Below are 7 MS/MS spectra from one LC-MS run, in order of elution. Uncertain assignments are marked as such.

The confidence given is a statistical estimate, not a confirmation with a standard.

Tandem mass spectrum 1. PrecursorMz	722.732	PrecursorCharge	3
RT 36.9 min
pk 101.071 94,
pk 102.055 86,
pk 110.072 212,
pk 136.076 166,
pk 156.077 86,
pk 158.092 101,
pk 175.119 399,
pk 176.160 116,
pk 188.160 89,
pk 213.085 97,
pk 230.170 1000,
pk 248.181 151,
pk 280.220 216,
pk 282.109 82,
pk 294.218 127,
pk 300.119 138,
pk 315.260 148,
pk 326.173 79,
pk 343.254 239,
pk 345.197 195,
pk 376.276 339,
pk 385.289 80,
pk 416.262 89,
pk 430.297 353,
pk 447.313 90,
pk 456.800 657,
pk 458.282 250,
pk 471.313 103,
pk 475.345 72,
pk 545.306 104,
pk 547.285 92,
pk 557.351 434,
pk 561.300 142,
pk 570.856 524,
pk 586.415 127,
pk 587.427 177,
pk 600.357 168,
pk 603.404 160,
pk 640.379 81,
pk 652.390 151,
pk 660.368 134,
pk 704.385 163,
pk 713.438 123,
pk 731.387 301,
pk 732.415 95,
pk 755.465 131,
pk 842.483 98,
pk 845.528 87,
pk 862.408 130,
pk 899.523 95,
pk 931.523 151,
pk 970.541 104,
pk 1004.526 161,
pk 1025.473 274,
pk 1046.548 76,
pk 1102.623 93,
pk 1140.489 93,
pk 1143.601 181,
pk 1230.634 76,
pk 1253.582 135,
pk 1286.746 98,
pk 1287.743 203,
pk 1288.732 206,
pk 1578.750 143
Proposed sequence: [TMT6plex]-K[TMT6plex]PLDIDYMGEEQLR via the M+1 peak
Probability correct: 99%
Matched intensity: 43% | Residues whose order the peaks leave open: P2-D4, M8-E10, Q12-L13
Identified fragments:
175.119: y1
416.262: y3
545.306: y4
862.408: y7
1025.473: y8
1140.489: y9
1253.582: y10
1578.750: y13
587.427: b1
294.218: b1^2+
456.800: b4^2+
570.856: b6^2+
652.390: b7^2+
158.092: y1-17
1286.746: b7-17
326.173: internal-PLD
101.071: Imm-Q
102.055: Imm-E
136.076: Imm-Y
230.170: tag ion
1287.743: b7-17 iso1

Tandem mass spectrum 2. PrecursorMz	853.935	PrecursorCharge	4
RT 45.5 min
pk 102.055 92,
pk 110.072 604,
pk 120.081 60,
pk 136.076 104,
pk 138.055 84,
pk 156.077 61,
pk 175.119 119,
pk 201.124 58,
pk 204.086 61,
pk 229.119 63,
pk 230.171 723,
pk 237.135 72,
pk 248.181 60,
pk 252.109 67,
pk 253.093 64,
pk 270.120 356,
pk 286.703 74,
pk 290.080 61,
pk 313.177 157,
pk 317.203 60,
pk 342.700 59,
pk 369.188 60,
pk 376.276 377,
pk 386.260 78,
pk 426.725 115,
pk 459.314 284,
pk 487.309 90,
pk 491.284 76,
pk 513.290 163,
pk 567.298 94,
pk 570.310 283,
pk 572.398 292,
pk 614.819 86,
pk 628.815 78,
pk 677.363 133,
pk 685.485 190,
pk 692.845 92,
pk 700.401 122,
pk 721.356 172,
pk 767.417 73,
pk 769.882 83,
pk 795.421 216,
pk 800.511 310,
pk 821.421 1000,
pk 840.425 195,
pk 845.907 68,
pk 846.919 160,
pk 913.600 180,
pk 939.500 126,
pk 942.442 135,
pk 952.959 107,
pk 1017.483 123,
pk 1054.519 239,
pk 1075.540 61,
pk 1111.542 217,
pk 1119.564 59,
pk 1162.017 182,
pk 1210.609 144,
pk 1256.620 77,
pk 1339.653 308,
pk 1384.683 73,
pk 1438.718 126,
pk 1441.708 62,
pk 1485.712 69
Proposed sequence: [TMT6plex]-GPEGPQGPP[Oxidation]GHQGPPGPDEC[Carbamidomethyl]EILDIIM[Oxidation]K[TMT6plex]
Probability correct: 35%
Lower-ranked matches: another sequence or form (65%)
Identified fragments:
376.276: y1
513.290: b3
570.310: b4
795.421: b6
1119.564: b10
1256.620: b11
628.815: b11^2+
1384.683: b12
692.845: b12^2+
1441.708: b13
721.356: b13^2+
769.882: b14^2+
846.919: b16^2+
952.959: b18^2+
1017.483: b19^2+
1162.017: b21^2+
459.314: y2-64
572.398: y3-64
685.485: y4-64
800.511: y5-64
102.055: Imm-E
110.072: Imm-H
230.171: tag ion

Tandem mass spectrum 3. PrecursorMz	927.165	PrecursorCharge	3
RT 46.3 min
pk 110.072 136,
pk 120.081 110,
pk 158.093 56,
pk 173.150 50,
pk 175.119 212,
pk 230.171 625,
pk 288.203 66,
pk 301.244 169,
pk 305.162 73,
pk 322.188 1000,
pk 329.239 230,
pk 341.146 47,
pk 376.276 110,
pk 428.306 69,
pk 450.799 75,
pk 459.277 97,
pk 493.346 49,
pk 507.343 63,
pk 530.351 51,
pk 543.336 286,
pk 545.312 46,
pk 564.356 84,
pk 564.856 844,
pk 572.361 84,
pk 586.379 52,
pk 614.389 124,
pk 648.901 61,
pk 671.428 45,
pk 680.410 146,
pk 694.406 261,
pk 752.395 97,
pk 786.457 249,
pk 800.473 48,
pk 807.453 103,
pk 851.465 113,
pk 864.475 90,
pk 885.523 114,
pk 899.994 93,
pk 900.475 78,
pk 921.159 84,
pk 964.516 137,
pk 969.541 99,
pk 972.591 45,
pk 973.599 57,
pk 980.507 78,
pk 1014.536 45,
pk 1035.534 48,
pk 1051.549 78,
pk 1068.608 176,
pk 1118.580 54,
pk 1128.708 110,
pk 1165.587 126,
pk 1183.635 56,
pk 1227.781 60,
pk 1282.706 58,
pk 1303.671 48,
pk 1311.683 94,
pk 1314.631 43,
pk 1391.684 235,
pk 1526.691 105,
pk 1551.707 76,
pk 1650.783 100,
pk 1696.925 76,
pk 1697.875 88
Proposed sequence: [TMT6plex]-VVDK[TMT6plex]IDVC[Carbamidomethyl]PENAEVTLTDFR via the M+1 peak
Probability correct: 99%
Matched intensity: 71% | Residues whose order the peaks leave open: P9-E10, T15-D18
Identified fragments:
175.119: y1
322.188: y2
752.395: y6
851.465: y7
980.507: y8
1051.549: y9
1165.587: y10
1391.684: y12
1551.707: y13
1650.783: y14
1118.580: y17^2+
329.239: b1
428.306: b2
543.336: b3
450.799: b4^2+
507.343: b5^2+
1128.708: b6
564.856: b6^2+
1227.781: b7
614.389: b7^2+
694.406: b8^2+
807.453: b10^2+
864.475: b11^2+
899.994: b12^2+
964.516: b13^2+
158.093: y1-17
305.162: y2-17
301.244: a1
921.159: parent-17^3+
341.146: internal-PEN
572.361: internal-VDK[TMT6plex]
586.379: internal-DK[TMT6plex]I
120.081: Imm-F
230.171: tag ion

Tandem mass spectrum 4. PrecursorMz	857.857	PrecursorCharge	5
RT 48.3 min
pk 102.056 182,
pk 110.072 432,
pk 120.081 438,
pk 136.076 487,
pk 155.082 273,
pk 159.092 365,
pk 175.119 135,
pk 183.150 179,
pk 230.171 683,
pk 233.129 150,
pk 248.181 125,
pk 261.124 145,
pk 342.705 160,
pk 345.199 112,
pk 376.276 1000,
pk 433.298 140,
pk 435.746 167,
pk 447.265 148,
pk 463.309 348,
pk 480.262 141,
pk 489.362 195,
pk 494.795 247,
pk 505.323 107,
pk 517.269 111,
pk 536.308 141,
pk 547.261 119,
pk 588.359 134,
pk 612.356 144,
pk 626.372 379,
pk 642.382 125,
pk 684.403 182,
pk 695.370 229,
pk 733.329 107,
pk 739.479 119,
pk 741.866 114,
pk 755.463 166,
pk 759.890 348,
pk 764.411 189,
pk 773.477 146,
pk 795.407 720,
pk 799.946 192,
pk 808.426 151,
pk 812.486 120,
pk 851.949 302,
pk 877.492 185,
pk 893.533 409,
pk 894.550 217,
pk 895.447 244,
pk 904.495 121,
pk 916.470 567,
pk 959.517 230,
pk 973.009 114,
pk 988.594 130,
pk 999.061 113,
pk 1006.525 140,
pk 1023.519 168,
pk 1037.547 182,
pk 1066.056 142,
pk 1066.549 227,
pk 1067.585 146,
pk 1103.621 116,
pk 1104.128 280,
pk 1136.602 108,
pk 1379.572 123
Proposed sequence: [TMT6plex]-K[TMT6plex]LDDQSEDEALELEGPLITPGSGSIYSSPGLYSK[TMT6plex] via the M+2 peak
Probability correct: 90%
Matched intensity: 45% | Residues whose order the peaks leave open: K1-D8, P16-Y26, P29-L31
Identified fragments:
376.276: y1
463.309: y2
626.372: y3
893.533: y6
447.265: y6^2+
1067.585: y8
695.370: b8^2+
759.890: b9^2+
795.407: b10^2+
851.949: b11^2+
916.470: b12^2+
973.009: b13^2+
1037.547: b14^2+
1066.056: b15^2+
102.056: Imm-E
136.076: Imm-Y
230.171: tag ion
1066.549: b15^2+ iso1

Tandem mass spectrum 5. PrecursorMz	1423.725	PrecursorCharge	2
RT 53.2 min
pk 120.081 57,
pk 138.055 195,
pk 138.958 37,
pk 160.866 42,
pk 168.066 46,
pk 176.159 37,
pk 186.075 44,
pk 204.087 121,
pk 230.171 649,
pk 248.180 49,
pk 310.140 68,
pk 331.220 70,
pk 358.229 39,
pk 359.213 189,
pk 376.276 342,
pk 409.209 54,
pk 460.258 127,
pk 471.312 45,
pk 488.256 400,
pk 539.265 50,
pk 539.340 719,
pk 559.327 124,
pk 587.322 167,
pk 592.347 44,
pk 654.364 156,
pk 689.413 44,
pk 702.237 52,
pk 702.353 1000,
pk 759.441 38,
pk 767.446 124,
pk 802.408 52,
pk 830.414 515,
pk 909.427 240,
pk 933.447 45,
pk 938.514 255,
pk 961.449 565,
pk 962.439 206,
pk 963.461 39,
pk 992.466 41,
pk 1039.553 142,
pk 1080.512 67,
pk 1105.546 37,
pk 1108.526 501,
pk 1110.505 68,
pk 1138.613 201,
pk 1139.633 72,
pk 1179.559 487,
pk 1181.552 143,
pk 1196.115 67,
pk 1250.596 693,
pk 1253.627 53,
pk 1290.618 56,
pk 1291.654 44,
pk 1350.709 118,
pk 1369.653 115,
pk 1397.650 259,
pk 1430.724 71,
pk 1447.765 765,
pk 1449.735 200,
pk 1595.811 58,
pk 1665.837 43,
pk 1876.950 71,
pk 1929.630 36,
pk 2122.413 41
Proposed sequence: [TMT6plex]-EEVDQMFAAFPPDVTGNLDYK[TMT6plex] via the M+2 peak
Probability correct: 99%
Matched intensity: 77% | Residues whose order the peaks leave open: P12-D13, G16-N17
Identified fragments:
376.276: y1
539.340: y2
654.364: y3
767.446: y4
938.514: y6
1039.553: y7
1138.613: y8
1350.709: y10
1447.765: y11
359.213: b1
488.256: b2
587.322: b3
702.353: b4
830.414: b5
961.449: b6
1108.526: b7
1179.559: b8
1250.596: b9
1397.650: b10
1430.724: y11-17
331.220: a1
460.258: a2
559.327: a3
310.140: internal-PPD
409.209: internal-PPDV
120.081: Imm-F
230.171: tag ion

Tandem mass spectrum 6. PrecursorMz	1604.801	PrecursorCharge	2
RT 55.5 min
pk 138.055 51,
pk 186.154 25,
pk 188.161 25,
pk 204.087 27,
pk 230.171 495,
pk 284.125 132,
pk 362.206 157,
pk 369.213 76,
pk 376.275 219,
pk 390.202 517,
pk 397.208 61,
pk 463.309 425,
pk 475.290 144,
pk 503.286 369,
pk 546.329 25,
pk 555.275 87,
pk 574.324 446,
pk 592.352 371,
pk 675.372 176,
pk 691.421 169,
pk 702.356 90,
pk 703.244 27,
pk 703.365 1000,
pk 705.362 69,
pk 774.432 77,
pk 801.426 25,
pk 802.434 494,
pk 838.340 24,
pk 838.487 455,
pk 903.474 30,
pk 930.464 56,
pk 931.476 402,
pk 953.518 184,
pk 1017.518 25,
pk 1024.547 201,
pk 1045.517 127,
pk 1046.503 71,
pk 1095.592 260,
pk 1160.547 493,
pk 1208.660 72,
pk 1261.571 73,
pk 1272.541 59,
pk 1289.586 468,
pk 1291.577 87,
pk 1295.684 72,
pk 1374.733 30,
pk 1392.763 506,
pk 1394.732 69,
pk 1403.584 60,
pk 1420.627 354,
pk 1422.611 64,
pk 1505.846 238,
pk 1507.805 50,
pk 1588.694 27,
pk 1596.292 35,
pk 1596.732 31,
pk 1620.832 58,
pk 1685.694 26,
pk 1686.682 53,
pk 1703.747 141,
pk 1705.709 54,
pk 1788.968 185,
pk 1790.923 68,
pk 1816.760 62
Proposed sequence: [TMT6plex]-C[Carbamidomethyl]IAEVENDEMPADLPSLAADFVESK[TMT6plex]
Probability correct: 99%
Matched intensity: 86% | Residues whose order the peaks leave open: P11-D13, P15-S16
Identified fragments:
376.275: y1
463.309: y2
592.352: y3
691.421: y4
838.487: y5
953.518: y6
1024.547: y7
1095.592: y8
1208.660: y9
1392.763: y11
1505.846: y12
1788.968: y15
390.202: b1
503.286: b2
574.324: b3
703.365: b4
802.434: b5
931.476: b6
1045.517: b7
1160.547: b8
1289.586: b9
1420.627: b10
1703.747: b13
1374.733: y11-18
362.206: a1
475.290: a2
546.329: a3
675.372: a4
1017.518: a7
1596.292: parent-17^2+
284.125: internal-PAD
369.213: internal-PSLA
397.208: internal-PADL
555.275: internal-PSLAAD
230.171: tag ion

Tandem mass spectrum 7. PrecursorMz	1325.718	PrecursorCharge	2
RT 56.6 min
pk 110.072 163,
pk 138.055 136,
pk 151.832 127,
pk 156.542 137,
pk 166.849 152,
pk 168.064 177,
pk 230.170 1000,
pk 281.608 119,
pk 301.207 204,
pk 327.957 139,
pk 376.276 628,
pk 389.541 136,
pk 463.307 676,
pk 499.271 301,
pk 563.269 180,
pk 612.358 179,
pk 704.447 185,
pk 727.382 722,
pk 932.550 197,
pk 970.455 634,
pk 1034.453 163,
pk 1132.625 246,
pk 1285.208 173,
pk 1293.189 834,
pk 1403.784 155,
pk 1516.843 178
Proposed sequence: [TMT6plex]-AM[Oxidation]DLDQDVLSALAEVEQLSK[TMT6plex] via the M+1 peak
Probability correct: 90%
Matched intensity: 59% | Residues whose order the peaks leave open: M2-D3, L4-D7, V8-L9, S10-L12, A13-E14, V15-E16, Q17-L18
Identified fragments:
376.276: y1
463.307: y2
704.447: y4
932.550: y6
1132.625: y8
1403.784: y11
301.207: b1
563.269: b3
1034.453: b7
499.271: b3-64
727.382: b5-64
230.170: tag ion

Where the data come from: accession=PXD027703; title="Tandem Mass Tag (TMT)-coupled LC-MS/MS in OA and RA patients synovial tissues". The sample derives from Homo sapiens. The sample: run type: fraction series; material: synovial tissue; mixed groups: rheumatoid arthritis pools and osteoarthritis pools; extract: high pH reversed-phase peptide fraction. The digesting enzyme was trypsin. Acquisition: HCD on Q Exactive.